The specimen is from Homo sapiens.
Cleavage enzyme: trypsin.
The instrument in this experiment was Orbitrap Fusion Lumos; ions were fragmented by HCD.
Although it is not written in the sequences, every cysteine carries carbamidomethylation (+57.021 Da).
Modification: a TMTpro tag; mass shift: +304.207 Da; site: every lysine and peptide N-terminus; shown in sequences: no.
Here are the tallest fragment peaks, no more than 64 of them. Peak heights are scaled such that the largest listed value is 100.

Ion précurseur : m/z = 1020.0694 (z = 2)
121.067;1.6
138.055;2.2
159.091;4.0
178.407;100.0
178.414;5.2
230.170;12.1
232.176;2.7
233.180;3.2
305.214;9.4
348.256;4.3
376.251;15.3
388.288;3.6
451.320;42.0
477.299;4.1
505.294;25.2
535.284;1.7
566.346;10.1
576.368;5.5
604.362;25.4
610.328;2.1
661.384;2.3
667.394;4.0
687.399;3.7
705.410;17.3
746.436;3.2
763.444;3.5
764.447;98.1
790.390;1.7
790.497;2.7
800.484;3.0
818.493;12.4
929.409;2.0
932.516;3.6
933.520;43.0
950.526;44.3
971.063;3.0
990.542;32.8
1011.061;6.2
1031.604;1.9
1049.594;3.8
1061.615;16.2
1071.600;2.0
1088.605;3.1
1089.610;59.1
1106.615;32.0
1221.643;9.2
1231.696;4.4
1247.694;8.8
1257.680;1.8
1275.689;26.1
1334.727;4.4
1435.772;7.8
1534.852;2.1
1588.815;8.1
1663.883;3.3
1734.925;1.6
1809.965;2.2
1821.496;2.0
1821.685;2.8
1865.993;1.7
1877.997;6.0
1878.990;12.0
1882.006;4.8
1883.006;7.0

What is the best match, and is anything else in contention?
1. AEVTLDGVWPTDK (secure)

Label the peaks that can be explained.
y4 (764.447), b8 (1089.610), y5 (950.526), b6 (933.520), y1 (451.320), b7 (990.542), y7 (1106.615), b9 (1275.689), b3 (604.362), b2 (505.294), b4 (705.410), a8 (1061.615), b1 (376.251), b5 (818.493), y2 (566.346), intact tag (305.214), y8 (1221.643), a9 (1247.694), b12 (1588.815), y10 (1435.772), precursor-H2O++ (1011.061), a3 (576.368), y9 (1334.727), a1 (348.256), a2 (477.299), y3 (667.394), imm(W) (159.091), y6 (1049.594), b4-H2O (687.399), y5-H2O (932.516), y12 (1663.883), y4-H2O (746.436), y7-H2O (1088.605), b5-H2O (800.484), a5 (790.497), y11 (1534.852), b8-H2O (1071.600), b9-H2O (1257.680)

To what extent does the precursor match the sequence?
The error is +0.5 ppm relative to the theoretical m/z of 1020.0689.

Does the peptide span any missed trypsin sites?
None present.

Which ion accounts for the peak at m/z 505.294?
That peak, m/z 505.294, is b2: the first 2 residues (AE), charge 1+.